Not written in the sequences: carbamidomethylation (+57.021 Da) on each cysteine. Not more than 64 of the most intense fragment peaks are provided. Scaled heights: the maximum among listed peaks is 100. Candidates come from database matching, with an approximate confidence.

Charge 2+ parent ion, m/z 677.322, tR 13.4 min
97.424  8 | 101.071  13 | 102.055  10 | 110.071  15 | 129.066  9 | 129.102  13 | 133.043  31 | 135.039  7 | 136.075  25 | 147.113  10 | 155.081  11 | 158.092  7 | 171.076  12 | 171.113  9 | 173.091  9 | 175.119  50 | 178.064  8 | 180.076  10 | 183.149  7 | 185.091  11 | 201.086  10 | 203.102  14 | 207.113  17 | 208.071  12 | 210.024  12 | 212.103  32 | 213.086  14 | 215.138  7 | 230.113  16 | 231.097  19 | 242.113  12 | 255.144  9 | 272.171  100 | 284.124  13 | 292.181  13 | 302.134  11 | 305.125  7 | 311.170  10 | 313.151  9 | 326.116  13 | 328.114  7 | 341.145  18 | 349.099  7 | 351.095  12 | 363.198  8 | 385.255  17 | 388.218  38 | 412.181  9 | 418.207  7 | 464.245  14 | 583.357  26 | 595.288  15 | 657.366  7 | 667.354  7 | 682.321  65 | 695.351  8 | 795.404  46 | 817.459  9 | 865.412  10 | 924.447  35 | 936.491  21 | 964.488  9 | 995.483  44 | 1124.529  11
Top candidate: GATEAEISMTSTR
Confidence: confident
Modifications: none
Monoisotopic mass: 1352.6242 Da
Share of listed intensity explained: 40%
Cleavages seen: 10 of 12
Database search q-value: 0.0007
Order not shown by the fragments: G1-A2, S11-T12
Labelled peaks: a_2 = 101.071; immonium E = 102.055; b_2 = 129.066; y_1-17 = 158.092; y_1 = 175.119; b_3-18 = 212.103; b_3 = 230.113; internal ATE-18 = 284.124; internal ATE = 302.134; b_4-18 = 341.145; y_3 = 363.198; b_5-18 = 412.181; y_4 = 464.245; y_5 = 595.288; y_6 = 682.321; y_7 = 795.404; y_8 = 924.447; y_9 = 995.483; y_10 = 1124.529

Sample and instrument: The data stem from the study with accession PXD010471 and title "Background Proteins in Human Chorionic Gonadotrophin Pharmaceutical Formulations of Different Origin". The material is from Homo sapiens. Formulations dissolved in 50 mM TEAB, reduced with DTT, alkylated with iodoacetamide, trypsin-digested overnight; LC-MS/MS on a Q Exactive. For digestion, trypsin was used. Which instrument and fragmentation? Q Exactive and HCD.